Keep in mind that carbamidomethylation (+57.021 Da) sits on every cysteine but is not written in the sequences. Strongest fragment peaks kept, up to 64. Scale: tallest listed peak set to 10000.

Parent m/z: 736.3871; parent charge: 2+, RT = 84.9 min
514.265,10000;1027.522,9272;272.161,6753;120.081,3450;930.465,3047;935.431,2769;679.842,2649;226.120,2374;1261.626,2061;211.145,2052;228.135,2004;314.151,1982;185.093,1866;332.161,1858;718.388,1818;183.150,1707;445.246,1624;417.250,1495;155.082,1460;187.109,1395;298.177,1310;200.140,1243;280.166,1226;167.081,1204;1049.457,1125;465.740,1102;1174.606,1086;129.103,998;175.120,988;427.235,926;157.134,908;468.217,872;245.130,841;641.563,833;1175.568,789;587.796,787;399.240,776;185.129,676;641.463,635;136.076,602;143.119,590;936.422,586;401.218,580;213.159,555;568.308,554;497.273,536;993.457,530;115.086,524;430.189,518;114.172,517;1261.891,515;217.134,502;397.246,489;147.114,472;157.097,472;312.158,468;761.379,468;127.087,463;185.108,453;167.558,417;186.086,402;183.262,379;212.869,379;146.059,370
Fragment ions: y1 at 175.120 | y3 at 401.218 | y6 at 718.388 | y8 at 930.465 | y8++ at 465.740 | y9 at 1027.522 | y9++ at 514.265 | y10 at 1174.606 | y10++ at 587.796 | y11 at 1261.626 | y12++ at 679.842 | b2 at 211.145 | b3 at 298.177 | b4 at 445.246 | b3-H2O at 280.166 | b4-H2O at 427.235 | a2 at 183.150 | a4 at 417.250 | internal-PS-CO at 157.097 | internal-PS-H2O at 167.081 | internal-PS at 185.093 | internal-FP-CO at 217.134 | internal-FP at 245.130 | internal-PSF-H2O at 314.151 | internal-PSF at 332.161 | immonium F at 120.081
Peptide matches:
* IPSFPPDLGFPER, 99%
Modifications: none
Precursor mass error: +6.1 ppm
Share of listed intensity explained: 61%
Cleavages seen: 8 of 12
Taxon: Mus musculus
Neutral mass: 1470.760 Da

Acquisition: Taxon: Mus musculus. Sample details: material: brain tryptic digest; dose: 100 ng peptide injected. Proteolytic enzyme: trypsin. For these measurements the instrument was Q Exactive and fragmentation was done by HCD.